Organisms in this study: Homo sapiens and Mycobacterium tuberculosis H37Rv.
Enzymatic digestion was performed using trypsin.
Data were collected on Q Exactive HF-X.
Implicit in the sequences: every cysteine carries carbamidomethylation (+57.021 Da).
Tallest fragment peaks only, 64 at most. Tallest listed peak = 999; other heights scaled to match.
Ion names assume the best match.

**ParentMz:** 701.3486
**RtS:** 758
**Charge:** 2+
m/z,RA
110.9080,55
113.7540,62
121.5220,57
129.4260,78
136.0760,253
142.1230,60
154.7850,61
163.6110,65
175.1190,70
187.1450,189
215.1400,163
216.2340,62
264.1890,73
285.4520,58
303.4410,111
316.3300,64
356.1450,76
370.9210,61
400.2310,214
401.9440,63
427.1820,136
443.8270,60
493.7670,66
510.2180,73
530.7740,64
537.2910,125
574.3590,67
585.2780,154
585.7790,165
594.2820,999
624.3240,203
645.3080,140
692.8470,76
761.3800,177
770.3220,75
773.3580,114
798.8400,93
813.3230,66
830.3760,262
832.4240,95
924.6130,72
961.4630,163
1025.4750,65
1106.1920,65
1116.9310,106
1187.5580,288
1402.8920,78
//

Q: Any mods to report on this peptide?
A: No reportable modification.

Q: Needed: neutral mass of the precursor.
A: Mass (neutral) 1400.683 Da, computed as (m/z − 1.00728) × 2.

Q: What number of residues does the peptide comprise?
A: A total of 12 residues.

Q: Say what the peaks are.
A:
y1 175.1190
a2 187.1450
b2 215.1400
int PEE 356.1450
y3 400.2310
int PEEA 427.1820
y4 537.2910
y10-H2O++ 585.2780
y10-H2O++ isotope 585.7790
y10++ 594.2820
y5 624.3240
y6 761.3800
y7 832.4240
y8 961.4630
y10 1187.5580

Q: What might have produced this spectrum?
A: ITPEEAHSHPQR 0.99

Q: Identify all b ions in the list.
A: b2.